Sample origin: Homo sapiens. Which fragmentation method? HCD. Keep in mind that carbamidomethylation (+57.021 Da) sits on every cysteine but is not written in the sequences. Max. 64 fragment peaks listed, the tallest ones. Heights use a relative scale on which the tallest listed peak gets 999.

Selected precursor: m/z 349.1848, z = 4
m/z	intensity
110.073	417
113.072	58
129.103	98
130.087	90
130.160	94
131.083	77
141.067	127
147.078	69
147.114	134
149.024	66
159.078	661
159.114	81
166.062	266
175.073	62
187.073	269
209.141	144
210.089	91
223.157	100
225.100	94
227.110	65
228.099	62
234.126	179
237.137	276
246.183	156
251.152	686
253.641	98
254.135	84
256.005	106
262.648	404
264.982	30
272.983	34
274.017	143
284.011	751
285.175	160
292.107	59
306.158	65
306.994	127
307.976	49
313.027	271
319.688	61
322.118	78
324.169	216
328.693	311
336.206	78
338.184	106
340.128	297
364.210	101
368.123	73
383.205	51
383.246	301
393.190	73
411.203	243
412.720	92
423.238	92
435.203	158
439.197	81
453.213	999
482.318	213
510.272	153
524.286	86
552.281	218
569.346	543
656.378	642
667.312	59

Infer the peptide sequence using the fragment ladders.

A precursor at m/z 349.1848 with charge 4+ means a neutral mass of 1392.710 Da.

Reading from the C-terminal end, the y series starts at water plus a proton (19.018):
y1 147.114: +128.096 = K
y2 246.183: +99.069 = V
y3 383.246: +137.063 = H
y4 482.318: +99.072 = V
y5 569.346: +87.028 = S
y6 656.378: +87.032 = S
How far from the last y ion to MH+? 737.34 = an unresolved gap

b series, read from the N-terminus, beginning at a proton (1.007):
b2 251.152: +250.145 = tentatively H + L/I, order unknown
b3 338.184: +87.032 = S
b4 453.213: +115.029 = D
b5 552.281: +99.068 = V
b6 667.312: +115.031 = D

Given the precursor mass, the b ion at 667.312 and the y ion at 656.378 break bonds that are 71.03 apart: A

Combined: [gap 250.145]SDVDASSVHVK. These steps give only the mass of each gap.

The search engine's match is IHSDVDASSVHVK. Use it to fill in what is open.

Gap 250.145 -> IH (250.143)
Whole peptide: calculated 1392.700 Da, measured 1392.710.

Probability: 99%
Peak labels: 147.114: y1; 246.183: y2; 383.246: y3; 482.318: y4; 569.346: y5; 285.175: y5²⁺; 656.378: y6; 328.693: y6²⁺; 364.210: y7²⁺; 251.152: b2; 338.184: b3; 453.213: b4; 227.110: b4²⁺; 552.281: b5; 667.312: b6; 129.103: y1-H2O; 130.087: y1-NH3; 319.688: y6-H2O²⁺; 412.720: y8-H2O²⁺; 435.203: b4-H2O; 223.157: a2; 524.286: a5; 131.083: int AS-CO; 141.067: int AS-H2O; 147.078: int SS-CO; 159.078: int AS; 175.073: int SS; 187.073: int DA; 209.141: int VH-CO; 225.100: int HS; 237.137: int VH; 306.158: int SVH-H2O; 322.118: int HSD-H2O; 324.169: int SVH; 336.206: int VHV; 340.128: int HSD; 411.203: int SSVH; 423.238: int SVHV; 439.197: int HSDV; 110.073: Imm-H